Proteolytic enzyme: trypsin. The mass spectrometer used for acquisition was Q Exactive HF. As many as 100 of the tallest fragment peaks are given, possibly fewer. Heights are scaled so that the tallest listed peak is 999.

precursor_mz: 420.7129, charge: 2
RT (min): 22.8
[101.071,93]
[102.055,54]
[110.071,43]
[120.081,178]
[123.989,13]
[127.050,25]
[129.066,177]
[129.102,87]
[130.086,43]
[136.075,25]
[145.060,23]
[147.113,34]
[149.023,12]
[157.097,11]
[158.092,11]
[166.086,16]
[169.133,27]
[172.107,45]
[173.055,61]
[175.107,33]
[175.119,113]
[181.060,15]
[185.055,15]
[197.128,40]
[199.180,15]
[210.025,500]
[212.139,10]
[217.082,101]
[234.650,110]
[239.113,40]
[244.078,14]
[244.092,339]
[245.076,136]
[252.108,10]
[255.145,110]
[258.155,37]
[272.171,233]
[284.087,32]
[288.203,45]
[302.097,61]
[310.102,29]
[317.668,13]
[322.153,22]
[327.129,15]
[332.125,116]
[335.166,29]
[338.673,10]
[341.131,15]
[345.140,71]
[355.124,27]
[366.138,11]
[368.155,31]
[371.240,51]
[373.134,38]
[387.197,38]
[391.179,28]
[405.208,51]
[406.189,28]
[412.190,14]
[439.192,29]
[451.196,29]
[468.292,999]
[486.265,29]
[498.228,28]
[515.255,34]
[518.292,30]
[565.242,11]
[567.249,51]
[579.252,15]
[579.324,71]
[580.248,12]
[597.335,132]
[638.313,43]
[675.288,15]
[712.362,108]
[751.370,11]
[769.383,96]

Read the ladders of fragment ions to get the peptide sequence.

Given a precursor m/z of 420.7129 and a charge of 2+, the neutral mass equals 839.411 Da.

The y ions, taken from the C-terminus, build up from water plus a proton (19.018):
y1 175.119: +156.101 = R
y2 272.171: +97.052 = P
y3 371.240: +99.069 = V
y4 468.292: +97.052 = P
y5 597.335: +129.043 = E
y6 712.362: +115.027 = D
y7 769.383: +57.021 = G
Remainder from the last y ion to MH+: 71.04 = A

b ions read from the N-terminal end; the starting point is a proton (1.007):
b(n) 129.066: +128.059 = possibly Q, or A + G
b(n) 244.092: +115.026 = D
b(n) 373.134: +129.042 = E

AGDEPVPR, calculated mass 839.414 Da, is the peptide that was matched.

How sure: confident, 99%
Interpreted peaks: 468.292 = y4 | 244.092 = b3 | 272.171 = y2 | 129.066 = b2 | 245.076 = internal DE | 597.335 = y5 | 175.119 = y1 | 255.145 = y2-NH3 | 234.650 = y4^2+ | 712.362 = y6 | 217.082 = internal DE-CO | 769.383 = y7 | 101.071 = a2 | 579.324 = y5-H2O | 345.140 = a4 | 173.055 = internal GD | 302.097 = internal GDE | 102.055 = immonium E | 371.240 = y3 | 197.128 = internal PV | 373.134 = b4 | 284.087 = internal GDE-H2O | 169.133 = internal PV-CO | 355.124 = b4-H2O | 145.060 = internal GD-CO | 158.092 = y1-NH3 | 751.370 = y7-H2O